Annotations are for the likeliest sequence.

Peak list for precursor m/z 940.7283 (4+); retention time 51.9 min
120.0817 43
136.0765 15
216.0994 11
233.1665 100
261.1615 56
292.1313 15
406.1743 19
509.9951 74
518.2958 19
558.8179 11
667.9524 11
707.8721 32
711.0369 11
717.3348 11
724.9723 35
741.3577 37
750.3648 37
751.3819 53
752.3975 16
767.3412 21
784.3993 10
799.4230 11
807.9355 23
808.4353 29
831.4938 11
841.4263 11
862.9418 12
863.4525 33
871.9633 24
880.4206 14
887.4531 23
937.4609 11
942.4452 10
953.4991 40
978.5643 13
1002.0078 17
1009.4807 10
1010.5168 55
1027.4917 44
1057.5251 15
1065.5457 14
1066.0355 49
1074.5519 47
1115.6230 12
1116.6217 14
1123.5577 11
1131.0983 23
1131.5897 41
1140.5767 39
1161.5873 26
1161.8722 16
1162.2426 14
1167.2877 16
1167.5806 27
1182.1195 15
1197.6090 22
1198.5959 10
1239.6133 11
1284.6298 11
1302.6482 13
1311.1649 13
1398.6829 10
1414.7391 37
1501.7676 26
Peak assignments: 831.4938 y7 | 978.5643 y8 +F | 1115.6230 y9 +H | 1414.7391 y12 +PSD | 707.8721 y12²⁺ | 1501.7676 y13 +S | 751.3819 y13²⁺ | 807.9355 y14²⁺ +L | 871.9633 y15²⁺ +Q | 953.4991 y16²⁺ +Y | 1010.5168 y17²⁺ +N | 1074.5519 y18²⁺ +Q | 1131.0983 y19²⁺ +L | 261.1615 b2 +FI | 518.2958 b5 +LGS | 841.4263 b8 +AHD | 1027.4917 b10 +AD | 1140.5767 b11 +I | 1197.6090 b12 +G | 1284.6298 b13 +S | 1398.6829 b14 +N | 750.3648 b15²⁺ +T | 1009.4807 b19²⁺ | 1162.2426 b32³⁺ | 799.4230 y14-NH3²⁺ | 862.9418 y15-H2O²⁺ | 863.4525 y15-NH3²⁺ | 1002.0078 y17-NH3²⁺ | 1065.5457 y18-H2O²⁺ | 1066.0355 y18-NH3²⁺ | 741.3577 b15-H2O²⁺ | 233.1665 a2 | 216.0994 NT internal | 292.1313 YQ internal | 406.1743 QNY internal | 120.0817 imm F | 136.0765 imm Y | 808.4353 y14²⁺+i | 1116.6217 y9+i
Peptide candidates:
1. FILGSAHDADIGSNTLQNYQLSPSDHFSLINKEK (99%)
Modified residues: none | Chemical formula: C166H255N45O55 | Mass error: +8.0 ppm | Backbone bonds with an ion: 20 of 33 | Organism: Homo sapiens | Neutral mass: 3758.884 Da | Order not fixed by the main ion series: F1-I2, L3-S5, A6-D8, A9-D10, P23-D25, S28-K32, E33-K34

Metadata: The sample derives from Homo sapiens. Digestion was done with trypsin. Ions fragmented via HCD.